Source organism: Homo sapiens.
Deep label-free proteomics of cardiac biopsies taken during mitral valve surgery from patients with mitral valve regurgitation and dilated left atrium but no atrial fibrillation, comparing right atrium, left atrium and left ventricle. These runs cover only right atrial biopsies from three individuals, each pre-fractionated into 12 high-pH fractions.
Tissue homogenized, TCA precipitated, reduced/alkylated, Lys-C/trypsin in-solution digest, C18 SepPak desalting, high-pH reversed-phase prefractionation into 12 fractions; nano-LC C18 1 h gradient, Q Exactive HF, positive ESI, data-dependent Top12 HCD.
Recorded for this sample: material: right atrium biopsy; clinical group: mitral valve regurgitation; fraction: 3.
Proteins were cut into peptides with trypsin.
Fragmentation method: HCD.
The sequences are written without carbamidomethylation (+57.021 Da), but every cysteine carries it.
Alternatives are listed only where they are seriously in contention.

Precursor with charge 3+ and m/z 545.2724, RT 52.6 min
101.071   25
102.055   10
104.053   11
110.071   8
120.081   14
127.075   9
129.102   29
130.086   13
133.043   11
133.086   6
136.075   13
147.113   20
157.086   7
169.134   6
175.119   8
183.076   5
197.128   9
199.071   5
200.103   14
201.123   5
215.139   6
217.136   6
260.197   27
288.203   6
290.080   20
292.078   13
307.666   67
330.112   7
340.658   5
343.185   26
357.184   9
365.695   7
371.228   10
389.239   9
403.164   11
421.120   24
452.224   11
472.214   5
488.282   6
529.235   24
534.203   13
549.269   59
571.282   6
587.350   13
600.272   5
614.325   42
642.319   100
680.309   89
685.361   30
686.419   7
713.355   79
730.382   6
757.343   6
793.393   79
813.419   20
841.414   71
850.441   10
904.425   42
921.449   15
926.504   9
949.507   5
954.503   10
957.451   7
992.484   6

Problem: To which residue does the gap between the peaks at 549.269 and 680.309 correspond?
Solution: It works out to 131.040, which fits methionine (M) (residue mass 131.040).

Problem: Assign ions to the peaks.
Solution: y1 = 147.113 | y2 = 260.197 | y3 = 389.239 | y4 = 549.269 | y5 = 680.309 | y5^2 = 340.658 | y6 = 793.393 | y7 = 921.449 | y8 = 992.484 | b3 = 357.184 | b4 = 472.214 | b5 = 529.235 | b6 = 642.319 | b7 = 713.355 | b8 = 841.414 | b9 = 954.503 | y1-18 = 129.102 | y1-17 = 130.086 | y3-18 = 371.228 | y7-17 = 904.425 | y7-18^2 = 452.224 | b2-18 = 183.076 | a6 = 614.325 | a7 = 685.361 | a8 = 813.419 | a9 = 926.504 | internal AQ = 200.103 | internal CE = 290.080 | internal MC = 292.078 | internal CEL = 403.164 | internal MCE = 421.120 | internal LMCE = 534.203 | imm(Q) = 101.071 | imm(E) = 102.055 | imm(M) = 104.053 | imm(C(cam)) = 133.043

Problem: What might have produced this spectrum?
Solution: AERDGLAQLMCELK
Confidence in the match: very strong, 99%

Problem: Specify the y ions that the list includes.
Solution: y1, y2, y3, y4, y5, y6, y7 and y8.

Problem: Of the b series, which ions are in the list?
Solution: b3, b4, b5, b6, b7, b8 and b9.